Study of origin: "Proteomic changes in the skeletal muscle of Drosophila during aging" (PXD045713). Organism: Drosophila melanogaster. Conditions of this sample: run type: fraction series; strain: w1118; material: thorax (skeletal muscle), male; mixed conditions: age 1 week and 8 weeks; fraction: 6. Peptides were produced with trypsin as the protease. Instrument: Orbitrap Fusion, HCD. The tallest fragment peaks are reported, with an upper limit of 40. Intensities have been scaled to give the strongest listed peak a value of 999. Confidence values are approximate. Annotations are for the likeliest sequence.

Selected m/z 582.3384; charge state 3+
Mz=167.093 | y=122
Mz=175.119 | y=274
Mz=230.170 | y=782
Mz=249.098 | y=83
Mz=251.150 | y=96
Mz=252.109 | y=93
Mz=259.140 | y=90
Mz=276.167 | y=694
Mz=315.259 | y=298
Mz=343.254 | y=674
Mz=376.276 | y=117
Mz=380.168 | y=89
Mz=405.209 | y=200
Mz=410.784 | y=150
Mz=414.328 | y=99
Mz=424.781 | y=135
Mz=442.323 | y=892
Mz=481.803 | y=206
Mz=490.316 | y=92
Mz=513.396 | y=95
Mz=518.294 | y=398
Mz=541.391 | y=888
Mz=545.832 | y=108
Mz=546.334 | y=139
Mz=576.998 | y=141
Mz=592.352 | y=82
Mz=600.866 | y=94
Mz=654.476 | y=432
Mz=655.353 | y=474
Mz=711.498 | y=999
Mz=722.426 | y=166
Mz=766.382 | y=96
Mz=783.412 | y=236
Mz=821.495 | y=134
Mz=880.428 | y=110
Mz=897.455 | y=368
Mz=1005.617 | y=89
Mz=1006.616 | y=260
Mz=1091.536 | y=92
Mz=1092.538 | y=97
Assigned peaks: 175.119 [y1], 276.167 [y2], 405.209 [y3], 518.294 [y4], 655.353 [y5], 783.412 [y6], 897.455 [y7], 1091.536 [y9], 343.254 [b1], 442.323 [b2], 541.391 [b3], 654.476 [b4], 711.498 [b5], 424.781 [b6²⁺], 481.803 [b7²⁺], 545.832 [b8²⁺], 259.140 [y2-NH3], 766.382 [y6-NH3], 880.428 [y7-NH3], 315.259 [a1], 414.328 [a2], 513.396 [a3], 251.150 [internal HL], 252.109 [internal HN], 380.168 [internal HNQ], 230.170 [intact tag], 546.334 [b8²⁺ M+1], 1092.538 [y9 M+1]
Top hit: [+229.1629]-IVVLGHNQHLETR 0.99
Mods: a TMT 6/10/11-plex tag on the N-terminus
Share of listed intensity explained: 86%
Backbone bonds with an ion: 12 of 12
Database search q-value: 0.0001
Taxon: Drosophila melanogaster
Residues the ladder does not order: none